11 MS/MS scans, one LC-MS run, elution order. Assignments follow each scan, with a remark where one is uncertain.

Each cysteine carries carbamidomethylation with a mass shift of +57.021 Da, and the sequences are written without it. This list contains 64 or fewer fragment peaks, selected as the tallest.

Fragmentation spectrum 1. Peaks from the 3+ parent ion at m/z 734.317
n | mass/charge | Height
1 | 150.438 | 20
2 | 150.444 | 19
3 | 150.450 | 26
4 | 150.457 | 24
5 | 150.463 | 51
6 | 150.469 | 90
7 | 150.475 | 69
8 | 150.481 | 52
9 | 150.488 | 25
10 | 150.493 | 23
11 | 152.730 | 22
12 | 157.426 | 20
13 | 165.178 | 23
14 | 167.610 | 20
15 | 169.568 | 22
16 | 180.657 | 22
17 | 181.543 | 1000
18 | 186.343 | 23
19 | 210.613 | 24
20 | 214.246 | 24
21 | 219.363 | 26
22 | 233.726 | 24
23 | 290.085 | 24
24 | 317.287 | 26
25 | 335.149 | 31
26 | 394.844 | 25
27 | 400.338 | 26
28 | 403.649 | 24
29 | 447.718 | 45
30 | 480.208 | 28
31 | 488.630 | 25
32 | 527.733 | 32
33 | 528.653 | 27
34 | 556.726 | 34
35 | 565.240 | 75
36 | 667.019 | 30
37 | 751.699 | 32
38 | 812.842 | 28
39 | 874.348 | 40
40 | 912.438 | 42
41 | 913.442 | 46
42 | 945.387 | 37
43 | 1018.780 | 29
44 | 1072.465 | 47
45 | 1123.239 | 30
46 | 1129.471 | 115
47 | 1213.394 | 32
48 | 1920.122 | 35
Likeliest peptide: MGPHIFQTCPSANYFDCR, very likely, 90%
Assignments:
335.149	y2
447.718	b8-18^2
527.733	b9-18^2
556.726	y9-17^2
565.240	y9^2
874.348	y6
912.438	b8
913.442	b8 M+1
945.387	y7
1072.465	b9
1129.471	y9

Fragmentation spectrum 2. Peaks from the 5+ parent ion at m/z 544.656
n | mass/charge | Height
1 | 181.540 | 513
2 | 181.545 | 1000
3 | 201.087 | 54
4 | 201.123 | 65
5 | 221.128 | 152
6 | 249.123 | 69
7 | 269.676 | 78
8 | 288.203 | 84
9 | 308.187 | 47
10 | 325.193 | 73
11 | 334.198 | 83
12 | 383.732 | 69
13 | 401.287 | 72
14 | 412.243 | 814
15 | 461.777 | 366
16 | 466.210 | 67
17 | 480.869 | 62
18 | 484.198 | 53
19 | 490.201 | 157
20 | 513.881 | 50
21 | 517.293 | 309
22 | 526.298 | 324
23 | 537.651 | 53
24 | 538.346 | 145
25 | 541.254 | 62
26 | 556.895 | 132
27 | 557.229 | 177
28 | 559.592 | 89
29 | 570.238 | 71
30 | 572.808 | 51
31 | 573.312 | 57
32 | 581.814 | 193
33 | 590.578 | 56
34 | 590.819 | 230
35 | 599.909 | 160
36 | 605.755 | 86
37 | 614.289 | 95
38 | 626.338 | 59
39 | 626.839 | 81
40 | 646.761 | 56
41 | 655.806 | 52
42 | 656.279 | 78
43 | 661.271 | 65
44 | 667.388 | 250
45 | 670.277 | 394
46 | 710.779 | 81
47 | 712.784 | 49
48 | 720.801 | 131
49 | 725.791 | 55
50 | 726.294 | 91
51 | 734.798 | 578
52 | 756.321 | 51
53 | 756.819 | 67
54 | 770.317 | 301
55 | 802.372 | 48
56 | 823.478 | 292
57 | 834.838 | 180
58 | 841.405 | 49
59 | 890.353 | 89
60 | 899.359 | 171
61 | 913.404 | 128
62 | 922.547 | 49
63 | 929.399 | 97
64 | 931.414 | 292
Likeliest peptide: unassigned

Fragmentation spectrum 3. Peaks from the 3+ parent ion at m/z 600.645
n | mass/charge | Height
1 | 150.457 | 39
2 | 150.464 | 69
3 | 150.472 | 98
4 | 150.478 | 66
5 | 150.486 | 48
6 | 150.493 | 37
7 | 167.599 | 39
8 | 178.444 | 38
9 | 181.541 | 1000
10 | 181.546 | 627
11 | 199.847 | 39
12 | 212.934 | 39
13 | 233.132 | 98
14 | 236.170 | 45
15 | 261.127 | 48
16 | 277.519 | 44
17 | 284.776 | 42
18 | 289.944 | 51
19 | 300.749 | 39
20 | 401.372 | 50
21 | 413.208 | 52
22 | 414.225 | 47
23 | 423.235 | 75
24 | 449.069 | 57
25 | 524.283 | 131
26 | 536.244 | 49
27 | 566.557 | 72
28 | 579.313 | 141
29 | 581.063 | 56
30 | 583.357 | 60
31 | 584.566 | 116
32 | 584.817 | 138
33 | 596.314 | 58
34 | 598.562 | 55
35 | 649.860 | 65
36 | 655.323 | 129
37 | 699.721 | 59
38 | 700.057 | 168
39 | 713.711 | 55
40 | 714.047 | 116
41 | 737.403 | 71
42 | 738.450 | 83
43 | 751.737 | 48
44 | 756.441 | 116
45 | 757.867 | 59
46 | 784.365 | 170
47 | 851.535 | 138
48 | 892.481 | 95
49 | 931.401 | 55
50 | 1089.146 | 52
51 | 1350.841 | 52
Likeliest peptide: KIQLLCLM(+15.99)EMTFTR, very likely, 90%
Assignments:
423.235	y3
524.283	y4
579.313	parent-64^3
655.323	y5
756.441	b6
784.365	y6
931.401	y7

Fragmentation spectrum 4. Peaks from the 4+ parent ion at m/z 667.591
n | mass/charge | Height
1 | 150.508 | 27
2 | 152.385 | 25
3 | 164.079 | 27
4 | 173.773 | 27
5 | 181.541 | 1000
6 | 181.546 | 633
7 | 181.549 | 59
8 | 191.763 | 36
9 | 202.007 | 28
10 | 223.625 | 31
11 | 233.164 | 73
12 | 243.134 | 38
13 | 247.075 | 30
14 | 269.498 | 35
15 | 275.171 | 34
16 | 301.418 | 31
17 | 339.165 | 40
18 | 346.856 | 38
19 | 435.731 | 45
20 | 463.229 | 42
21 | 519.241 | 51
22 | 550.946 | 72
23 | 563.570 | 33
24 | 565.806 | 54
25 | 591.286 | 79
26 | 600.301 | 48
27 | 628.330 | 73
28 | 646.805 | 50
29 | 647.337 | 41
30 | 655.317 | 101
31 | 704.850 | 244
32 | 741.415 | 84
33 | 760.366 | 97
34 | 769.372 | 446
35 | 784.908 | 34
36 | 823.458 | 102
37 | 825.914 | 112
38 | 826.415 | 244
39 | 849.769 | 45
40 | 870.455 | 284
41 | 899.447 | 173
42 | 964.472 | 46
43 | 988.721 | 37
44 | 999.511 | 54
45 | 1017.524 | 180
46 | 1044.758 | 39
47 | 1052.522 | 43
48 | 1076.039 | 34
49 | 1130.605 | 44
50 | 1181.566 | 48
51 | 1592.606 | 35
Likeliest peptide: KLQQ(+0.98)ELEFLEVQEEYIKDEQK, toss-up, 55% / KLQ(+0.98)QELEFLEVQEEYIKDEQK, toss-up, 45%
Assignments, assuming the first:
243.134	internal EL
275.171	y2
435.731	b7^2
519.241	y4
550.946	y13^3
565.806	b9^2
591.286	y9^2
628.330	b5
646.805	y10-17^2
647.337	y5
655.317	y10^2
704.850	y11^2
741.415	b6
760.366	y12-18^2
769.372	y12^2
825.914	y13^2
870.455	b7
899.447	y14^2
999.511	b8-18
1017.524	b8
1052.522	y8
1130.605	b9
1181.566	y9

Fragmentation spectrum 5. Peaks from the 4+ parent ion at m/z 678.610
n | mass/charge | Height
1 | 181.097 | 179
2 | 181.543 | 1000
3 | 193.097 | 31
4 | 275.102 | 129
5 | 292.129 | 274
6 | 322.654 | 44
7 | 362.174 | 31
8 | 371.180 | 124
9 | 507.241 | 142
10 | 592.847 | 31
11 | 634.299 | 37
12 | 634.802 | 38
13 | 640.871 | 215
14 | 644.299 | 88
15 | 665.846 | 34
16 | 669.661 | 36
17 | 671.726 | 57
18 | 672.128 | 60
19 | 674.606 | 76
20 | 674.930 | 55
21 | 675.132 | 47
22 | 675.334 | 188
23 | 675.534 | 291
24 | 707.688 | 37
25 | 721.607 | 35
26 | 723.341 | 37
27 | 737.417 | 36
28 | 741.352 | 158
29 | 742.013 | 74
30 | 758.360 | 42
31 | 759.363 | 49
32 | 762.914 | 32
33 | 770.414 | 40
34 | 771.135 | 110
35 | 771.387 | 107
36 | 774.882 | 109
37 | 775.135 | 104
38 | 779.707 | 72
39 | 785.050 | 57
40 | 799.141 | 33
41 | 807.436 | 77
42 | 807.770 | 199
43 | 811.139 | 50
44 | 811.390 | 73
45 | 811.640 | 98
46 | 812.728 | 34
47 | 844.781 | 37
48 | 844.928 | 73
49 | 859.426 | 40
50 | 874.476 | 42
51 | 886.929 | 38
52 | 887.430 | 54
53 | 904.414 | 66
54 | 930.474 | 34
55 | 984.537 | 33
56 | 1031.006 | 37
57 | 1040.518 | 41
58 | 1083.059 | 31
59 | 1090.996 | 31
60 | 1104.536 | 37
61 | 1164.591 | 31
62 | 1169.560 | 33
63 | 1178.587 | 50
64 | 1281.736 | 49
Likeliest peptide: YQLGFHSIELNEPPLVHTAASLFK, toss-up, 60%
Assignments:
275.102	b2-17
292.129	b2
640.871	y12^2
737.417	y7
807.436	y22^3
807.770	y22^3 M+1
874.476	y8

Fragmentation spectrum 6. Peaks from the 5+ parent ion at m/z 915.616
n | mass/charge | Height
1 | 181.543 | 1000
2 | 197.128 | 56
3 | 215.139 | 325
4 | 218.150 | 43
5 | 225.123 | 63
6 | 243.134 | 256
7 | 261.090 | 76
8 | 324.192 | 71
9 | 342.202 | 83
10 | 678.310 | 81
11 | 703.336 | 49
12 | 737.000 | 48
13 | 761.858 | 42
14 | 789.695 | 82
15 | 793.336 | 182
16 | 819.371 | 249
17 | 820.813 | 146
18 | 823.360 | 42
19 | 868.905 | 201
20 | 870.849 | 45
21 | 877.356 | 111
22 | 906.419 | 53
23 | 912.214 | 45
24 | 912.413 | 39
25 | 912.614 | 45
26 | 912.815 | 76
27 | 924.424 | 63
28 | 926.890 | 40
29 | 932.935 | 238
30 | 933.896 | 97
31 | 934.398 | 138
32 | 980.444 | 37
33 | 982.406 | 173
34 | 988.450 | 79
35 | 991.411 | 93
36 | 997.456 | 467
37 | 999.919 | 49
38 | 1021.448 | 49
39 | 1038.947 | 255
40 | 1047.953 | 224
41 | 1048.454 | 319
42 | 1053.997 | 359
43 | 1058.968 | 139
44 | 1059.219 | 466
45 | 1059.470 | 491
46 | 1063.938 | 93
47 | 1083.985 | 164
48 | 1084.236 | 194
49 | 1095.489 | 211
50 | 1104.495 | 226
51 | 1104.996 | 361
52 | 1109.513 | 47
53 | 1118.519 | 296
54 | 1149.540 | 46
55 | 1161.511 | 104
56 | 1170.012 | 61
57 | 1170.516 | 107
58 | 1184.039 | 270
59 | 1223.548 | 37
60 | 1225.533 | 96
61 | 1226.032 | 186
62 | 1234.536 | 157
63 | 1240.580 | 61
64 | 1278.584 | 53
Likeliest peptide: EIVPYNMAHNAEHEACDLLMEIEQVDMLEKDIDEN(-17.03)AYAK, likely, 70%
Assignments:
197.128	internal VP
215.139	a2
218.150	y2
225.123	b2-18
243.134	b2
261.090	internal ME
324.192	b3-18
342.202	b3
678.310	y6
761.858	y13^2
789.695	y20^3
793.336	y7
819.371	y14^2
823.360	b21^3
868.905	y15^2
906.419	y8
912.214	parent-17^5
912.413	parent-17^5 M+1
912.614	parent-17^5 M+2
912.815	parent-17^5 M+3
924.424	y16-17^2
932.935	y16^2
933.896	b16^2
934.398	b16^2 M+1
980.444	y25^3
982.406	b17-18^2
988.450	y17-18^2
991.411	b17^2
997.456	y17^2
1021.448	y9
1038.947	b18-18^2
1047.953	b18^2
1048.454	b18^2 M+1
1053.997	y18^2
1095.489	b19-18^2
1104.495	b19^2
1104.996	b19^2 M+1
1109.513	y19-18^2
1118.519	y19^2
1149.540	y10
1161.511	b20-17^2
1170.012	b20^2
1170.516	b20^2 M+1
1184.039	y20^2
1223.548	b31^3
1225.533	b21-18^2
1226.032	b21-17^2
1234.536	b21^2
1240.580	b11
1278.584	y11

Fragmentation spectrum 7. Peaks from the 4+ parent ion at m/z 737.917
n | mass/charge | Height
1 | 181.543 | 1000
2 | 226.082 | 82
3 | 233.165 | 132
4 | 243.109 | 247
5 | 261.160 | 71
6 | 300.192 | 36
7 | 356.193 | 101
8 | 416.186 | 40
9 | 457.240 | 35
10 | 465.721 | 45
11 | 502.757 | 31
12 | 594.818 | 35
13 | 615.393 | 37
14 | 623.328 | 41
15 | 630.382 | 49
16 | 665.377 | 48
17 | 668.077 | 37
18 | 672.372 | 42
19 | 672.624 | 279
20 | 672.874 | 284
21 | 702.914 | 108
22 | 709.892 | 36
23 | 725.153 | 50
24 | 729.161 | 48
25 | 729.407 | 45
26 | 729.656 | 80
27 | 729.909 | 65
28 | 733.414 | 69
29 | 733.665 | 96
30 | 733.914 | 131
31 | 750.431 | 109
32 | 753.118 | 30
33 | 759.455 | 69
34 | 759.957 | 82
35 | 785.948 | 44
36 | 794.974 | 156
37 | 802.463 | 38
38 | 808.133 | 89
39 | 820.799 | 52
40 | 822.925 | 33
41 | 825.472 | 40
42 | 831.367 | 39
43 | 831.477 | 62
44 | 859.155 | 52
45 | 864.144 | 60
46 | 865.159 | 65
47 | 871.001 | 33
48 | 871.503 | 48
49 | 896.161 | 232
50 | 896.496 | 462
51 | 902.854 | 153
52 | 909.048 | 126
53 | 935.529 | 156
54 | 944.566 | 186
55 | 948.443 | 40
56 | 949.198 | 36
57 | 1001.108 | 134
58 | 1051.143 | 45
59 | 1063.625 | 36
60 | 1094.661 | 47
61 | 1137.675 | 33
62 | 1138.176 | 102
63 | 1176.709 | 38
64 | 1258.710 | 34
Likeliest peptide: IFPMGDRLYIGLAGLATDVQTVAQRLK as its M+2 isotope, very likely, 85%
Assignments:
233.165	a2
261.160	b2
594.818	b10-18^2
615.393	y5
623.328	b11-18^2
665.377	y12^2
672.372	y25^4
672.624	y25^4 M+1
672.874	y25^4 M+2
750.431	y14^2
785.948	y15^2
871.001	y17^2
871.503	y17^2 M+1
896.161	y25^3
896.496	y25^3 M+1
1258.710	y11

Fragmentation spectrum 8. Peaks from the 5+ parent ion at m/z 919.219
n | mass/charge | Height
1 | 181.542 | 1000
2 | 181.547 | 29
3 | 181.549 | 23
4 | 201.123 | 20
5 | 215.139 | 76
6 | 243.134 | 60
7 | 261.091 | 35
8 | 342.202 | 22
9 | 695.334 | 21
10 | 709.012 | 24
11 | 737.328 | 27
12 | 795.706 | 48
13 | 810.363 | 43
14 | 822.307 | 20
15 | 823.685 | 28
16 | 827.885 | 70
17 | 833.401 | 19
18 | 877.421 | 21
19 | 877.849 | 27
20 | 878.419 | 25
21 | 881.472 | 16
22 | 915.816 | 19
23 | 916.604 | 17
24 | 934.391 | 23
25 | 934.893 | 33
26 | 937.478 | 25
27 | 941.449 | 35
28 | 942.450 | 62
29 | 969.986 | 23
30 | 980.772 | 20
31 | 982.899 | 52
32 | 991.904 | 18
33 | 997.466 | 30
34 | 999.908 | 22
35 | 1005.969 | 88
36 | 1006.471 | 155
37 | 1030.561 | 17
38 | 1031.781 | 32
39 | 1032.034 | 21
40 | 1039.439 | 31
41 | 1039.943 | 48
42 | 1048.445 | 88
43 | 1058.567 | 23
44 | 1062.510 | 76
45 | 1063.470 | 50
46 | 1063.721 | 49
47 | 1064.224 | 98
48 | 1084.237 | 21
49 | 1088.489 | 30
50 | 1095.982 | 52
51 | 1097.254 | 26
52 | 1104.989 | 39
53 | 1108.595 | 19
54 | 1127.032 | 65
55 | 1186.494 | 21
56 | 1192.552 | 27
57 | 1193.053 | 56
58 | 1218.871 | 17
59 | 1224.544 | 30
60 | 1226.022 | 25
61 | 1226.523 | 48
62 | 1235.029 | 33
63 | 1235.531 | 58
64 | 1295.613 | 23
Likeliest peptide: EIVPYN(+0.98)MAHNAEHEACDLLMEIEQVDMLEKDIDENAYAK, toss-up, 40% / EIVPYNMAHN(+0.98)AEHEACDLLMEIEQVDMLEKDIDENAYAK, toss-up, 40%
Assignments, assuming the first:
201.123	y2-17
215.139	a2
243.134	b2
342.202	b3
695.334	y6
810.363	y7
823.685	b21^3
827.885	y14^2
877.421	y15^2
915.816	parent-17^5
934.391	b16^2
934.893	b16^2 M+1
941.449	y16^2
982.899	b17-18^2
991.904	b17^2
1005.969	y17^2
1006.471	y17^2 M+1
1048.445	b18^2
1062.510	y18^2
1095.982	b19-18^2
1104.989	b19^2
1127.032	y19^2
1192.552	y20^2
1193.053	y20^2 M+1
1224.544	b11-17
1226.022	b21-18^2
1226.523	b21-17^2
1235.029	b21^2
1235.531	b21^2 M+1
1295.613	y11

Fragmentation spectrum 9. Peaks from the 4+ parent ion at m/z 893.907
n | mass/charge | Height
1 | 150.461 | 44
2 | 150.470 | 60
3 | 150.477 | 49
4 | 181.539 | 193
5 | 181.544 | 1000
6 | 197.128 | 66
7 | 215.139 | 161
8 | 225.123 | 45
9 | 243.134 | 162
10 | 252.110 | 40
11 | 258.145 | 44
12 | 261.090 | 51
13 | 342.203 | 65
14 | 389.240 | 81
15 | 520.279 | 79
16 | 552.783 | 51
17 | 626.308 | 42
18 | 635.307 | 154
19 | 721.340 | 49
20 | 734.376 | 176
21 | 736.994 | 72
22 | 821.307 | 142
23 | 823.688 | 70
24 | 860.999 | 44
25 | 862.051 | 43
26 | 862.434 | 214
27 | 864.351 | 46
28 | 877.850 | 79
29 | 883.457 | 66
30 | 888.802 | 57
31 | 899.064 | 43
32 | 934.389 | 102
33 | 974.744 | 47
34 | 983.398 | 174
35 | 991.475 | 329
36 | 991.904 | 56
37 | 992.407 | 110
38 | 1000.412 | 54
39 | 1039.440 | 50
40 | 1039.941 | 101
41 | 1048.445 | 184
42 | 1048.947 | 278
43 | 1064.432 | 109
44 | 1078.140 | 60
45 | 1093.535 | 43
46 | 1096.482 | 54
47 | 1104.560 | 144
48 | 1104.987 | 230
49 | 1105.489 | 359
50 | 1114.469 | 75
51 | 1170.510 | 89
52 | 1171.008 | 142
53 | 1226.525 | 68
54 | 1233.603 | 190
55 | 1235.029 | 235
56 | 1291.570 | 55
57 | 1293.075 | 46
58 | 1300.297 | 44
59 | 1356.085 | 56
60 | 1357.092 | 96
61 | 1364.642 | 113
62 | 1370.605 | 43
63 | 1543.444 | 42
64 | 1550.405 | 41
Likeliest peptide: EIVPYN(+0.98)MAHNAEHEACDLLMEIEQVDMLEK, toss-up, 45% / EIVPYNMAHN(+0.98)AEHEACDLLMEIEQVDMLEK, toss-up, 40%
Assignments, assuming the first:
197.128	internal VP
215.139	a2
225.123	b2-18
243.134	b2
252.110	internal HN
258.145	y2-18
261.090	internal ME
342.203	b3
389.240	y3
520.279	y4
552.783	y9^2
635.307	y5
734.376	y6
736.994	b19^3
823.688	b21^3
862.434	y7
934.389	b16^2
983.398	b17-17^2
991.475	y8
991.904	b17^2
992.407	b17^2 M+1
1039.941	b18-17^2
1048.445	b18^2
1048.947	b18^2 M+1
1096.482	b19-17^2
1104.560	y9
1104.987	b19^2
1105.489	b19^2 M+1
1226.525	b21-17^2
1233.603	y10
1235.029	b21^2
1291.570	b22^2
1356.085	b23^2
1364.642	y11
1370.605	b12

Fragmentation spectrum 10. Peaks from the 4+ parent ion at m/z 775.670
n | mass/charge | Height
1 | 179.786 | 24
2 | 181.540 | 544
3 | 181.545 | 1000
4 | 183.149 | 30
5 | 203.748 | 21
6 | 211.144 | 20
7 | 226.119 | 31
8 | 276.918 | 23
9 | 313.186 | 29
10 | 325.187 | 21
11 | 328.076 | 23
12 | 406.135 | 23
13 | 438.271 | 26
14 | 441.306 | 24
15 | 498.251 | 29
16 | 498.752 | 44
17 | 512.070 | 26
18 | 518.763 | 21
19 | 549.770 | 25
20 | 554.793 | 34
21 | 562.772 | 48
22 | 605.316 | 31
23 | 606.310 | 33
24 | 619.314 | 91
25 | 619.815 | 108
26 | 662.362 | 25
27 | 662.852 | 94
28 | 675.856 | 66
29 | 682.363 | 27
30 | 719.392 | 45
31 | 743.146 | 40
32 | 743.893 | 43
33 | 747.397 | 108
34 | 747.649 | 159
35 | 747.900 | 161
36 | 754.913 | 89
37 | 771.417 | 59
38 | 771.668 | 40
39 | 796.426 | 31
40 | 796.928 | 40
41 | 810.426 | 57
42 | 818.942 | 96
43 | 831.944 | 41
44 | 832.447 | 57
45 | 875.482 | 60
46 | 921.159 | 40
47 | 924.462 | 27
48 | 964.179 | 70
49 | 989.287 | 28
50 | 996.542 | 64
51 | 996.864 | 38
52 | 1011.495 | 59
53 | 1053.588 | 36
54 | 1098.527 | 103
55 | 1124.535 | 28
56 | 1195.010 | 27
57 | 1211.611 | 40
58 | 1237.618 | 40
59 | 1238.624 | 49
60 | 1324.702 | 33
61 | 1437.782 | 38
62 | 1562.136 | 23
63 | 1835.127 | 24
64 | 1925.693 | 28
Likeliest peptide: IPQVTTHW(+31.99)LEILQALLLSSNQELQHR, very likely, 85%
Assignments:
183.149	a2
211.144	b2
313.186	internal LQA
325.187	internal PQV
438.271	b4
498.251	b8^2
549.770	y9^2
554.793	b9^2
606.310	y10^2
619.314	b10^2
619.815	b10^2 M+1
662.852	y11^2
675.856	b11^2
682.363	y5
719.392	y12^2
747.397	y25^4
747.649	y25^4 M+1
747.900	y25^4 M+2
754.913	y13^2
771.417	parent-17^4
771.668	parent-17^4 M+1
796.426	b13^2
796.928	b13^2 M+1
810.426	y6
818.942	y14^2
831.944	b14^2
832.447	b14^2 M+1
875.482	y15^2
921.159	y23^3
924.462	y7
996.542	y17^2
1011.495	y8
1098.527	y9
1211.611	y10
1237.618	b10
1238.624	b10 M+1
1324.702	y11
1437.782	y12

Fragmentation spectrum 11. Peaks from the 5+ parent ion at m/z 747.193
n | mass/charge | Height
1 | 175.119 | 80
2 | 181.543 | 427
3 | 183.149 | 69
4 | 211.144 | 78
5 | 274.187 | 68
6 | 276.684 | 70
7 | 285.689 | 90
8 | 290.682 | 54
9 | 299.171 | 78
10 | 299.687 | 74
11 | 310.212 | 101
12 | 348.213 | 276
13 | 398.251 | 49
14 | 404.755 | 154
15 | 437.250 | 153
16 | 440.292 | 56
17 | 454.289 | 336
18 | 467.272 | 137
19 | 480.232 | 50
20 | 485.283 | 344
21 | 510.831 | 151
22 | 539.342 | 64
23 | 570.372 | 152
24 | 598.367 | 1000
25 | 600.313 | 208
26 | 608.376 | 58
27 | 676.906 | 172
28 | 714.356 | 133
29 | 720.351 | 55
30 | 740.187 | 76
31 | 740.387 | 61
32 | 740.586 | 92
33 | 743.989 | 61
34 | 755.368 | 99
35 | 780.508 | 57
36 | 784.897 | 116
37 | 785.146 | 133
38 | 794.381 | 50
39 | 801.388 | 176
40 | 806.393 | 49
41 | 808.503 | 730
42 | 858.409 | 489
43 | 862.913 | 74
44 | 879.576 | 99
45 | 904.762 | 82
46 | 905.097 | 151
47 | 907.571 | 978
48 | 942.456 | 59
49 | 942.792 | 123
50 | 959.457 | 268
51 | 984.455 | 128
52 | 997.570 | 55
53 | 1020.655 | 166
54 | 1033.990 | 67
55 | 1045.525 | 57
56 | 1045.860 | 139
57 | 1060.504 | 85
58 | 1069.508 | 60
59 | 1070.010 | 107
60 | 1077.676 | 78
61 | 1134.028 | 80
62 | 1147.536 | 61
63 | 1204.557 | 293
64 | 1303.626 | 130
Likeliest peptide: no peptide assigned

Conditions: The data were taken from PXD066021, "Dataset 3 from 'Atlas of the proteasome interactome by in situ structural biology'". Sample organism: Homo sapiens. Experimental condition: strain: HCT116; material: cells; genotype: RPN11 biotin-TEV tagged knock-in; treatment: in situ SDA UV crosslinking. Digestion protease: trypsin. For these measurements the instrument was Orbitrap Eclipse.